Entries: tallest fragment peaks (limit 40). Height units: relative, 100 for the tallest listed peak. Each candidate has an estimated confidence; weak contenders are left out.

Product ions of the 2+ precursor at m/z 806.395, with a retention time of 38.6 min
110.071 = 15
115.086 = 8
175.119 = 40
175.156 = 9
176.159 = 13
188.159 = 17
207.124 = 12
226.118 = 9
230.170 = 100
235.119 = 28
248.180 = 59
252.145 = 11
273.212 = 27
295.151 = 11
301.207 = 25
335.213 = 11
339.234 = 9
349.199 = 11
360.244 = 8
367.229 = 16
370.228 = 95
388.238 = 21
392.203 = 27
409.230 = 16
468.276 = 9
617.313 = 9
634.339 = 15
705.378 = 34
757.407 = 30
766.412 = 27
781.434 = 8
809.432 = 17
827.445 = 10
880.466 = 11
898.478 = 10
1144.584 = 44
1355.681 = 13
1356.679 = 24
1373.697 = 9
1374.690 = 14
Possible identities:
- (+229.16)-AS(+79.97)PNVEAPQPHR, 0.99
Modifications: a TMT 6/10/11-plex tag on the N-terminus and phosphorylation on S2
Chemical formula: C63[13C]4H108N20[15N]O23P
Share of listed intensity explained: 64%
Bond coverage: 6 of 11
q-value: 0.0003
Protein match: Lipopolysaccharide-responsive and beige-like anchor protein (LRBA, P50851)
Location: 1260-1271
Organism: Homo sapiens
Neutral mass: 1610.775 Da
Stretches of unproven order: P3-E6, P8-Q9, P10-H11
Fragment assignments:
- whole tag, 230.17
- b(2)-H3PO4, 370.23
- y(10), 1144.58
- y(1), 175.12
- y(6), 705.38
- parent-H3PO4²⁺, 757.41
- internal-PH, 235.12
- a(1), 273.21
- y(3)-NH3, 392.20
- b(1), 301.21
- b(6)-H3PO4, 809.43
- y(3), 409.23
- imm(H), 110.07
- y(5), 634.34
- internal-PH-CO, 207.12
- y(2)-NH3, 295.15
- b(7)-H3PO4, 880.47
- internal-PQ, 226.12
- y(5)-NH3, 617.31

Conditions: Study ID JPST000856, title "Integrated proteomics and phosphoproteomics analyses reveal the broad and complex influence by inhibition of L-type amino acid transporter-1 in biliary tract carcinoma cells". The sample was prepared from Homo sapiens. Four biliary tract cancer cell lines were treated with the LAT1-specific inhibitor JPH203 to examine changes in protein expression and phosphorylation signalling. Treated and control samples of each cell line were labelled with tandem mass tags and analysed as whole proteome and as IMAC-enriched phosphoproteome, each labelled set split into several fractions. Conditions of this sample: strain: KKU-100; material: biliary tract cancer cells; extract: IMAC phosphopeptide enrichment. The digest was prepared with trypsin. Recorded on Q Exactive.